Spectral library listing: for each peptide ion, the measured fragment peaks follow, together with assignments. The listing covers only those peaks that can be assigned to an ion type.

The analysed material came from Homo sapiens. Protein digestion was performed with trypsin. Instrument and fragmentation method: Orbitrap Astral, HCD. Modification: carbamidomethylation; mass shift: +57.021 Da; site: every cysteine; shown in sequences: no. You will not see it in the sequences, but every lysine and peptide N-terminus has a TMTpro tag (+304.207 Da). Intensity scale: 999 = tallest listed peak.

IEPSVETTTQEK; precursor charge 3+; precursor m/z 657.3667
157.097 / 74 = int(PS-CO); 167.081 / 91 = int(PS-H2O); 185.091 / 386 = int(PS); 229.116 / 68 = int(VE); 230.115 / 172 = int(TQ); 305.213 / 168 = tag ion
314.137 / 154 = int(EPS); 345.708 / 252 = y3-H2O++; 359.157 / 95 = int(TQE); 390.302 / 67 = a1; 413.203 / 71 = int(EPSV); 418.300 / 327 = b1
451.319 / 999 = y1; 519.349 / 69 = a2; 547.339 / 904 = b2; 562.350 / 176 = y2-H2O; 580.362 / 962 = y2; 690.417 / 110 = y3-H2O
691.394 / 247 = y3-NH3; 708.423 / 342 = y3; 713.418 / 871 = b4-H2O; 731.427 / 797 = b4; 802.500 / 209 = a5; 809.468 / 305 = y4
830.494 / 379 = b5; 910.509 / 98 = y5; 959.535 / 401 = b6; 1060.593 / 78 = b7; 1143.619 / 91 = b8-H2O
How sure: 99%

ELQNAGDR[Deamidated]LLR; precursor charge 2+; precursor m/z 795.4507
158.093 / 134 = y1-NH3; 175.119 / 495 = y1; 271.176 / 117 = y2-NH3; 288.201 / 142 = y2; 305.214 / 106 = tag ion; 356.191 / 116 = int(LQN)
401.285 / 107 = y3; 406.264 / 356 = a1; 434.258 / 599 = b1; 519.350 / 101 = a2; 541.343 / 244 = y4-NH3; 547.339 / 311 = b2
558.371 / 645 = y4; 647.408 / 128 = a3; 675.400 / 330 = b3; 784.428 / 116 = y7-NH3; 786.938 / 999 = parent-NH3++; 789.447 / 303 = b4
1032.527 / 435 = b7; 1156.659 / 126 = y10; 1172.580 / 99 = b8-NH3
How sure: 90%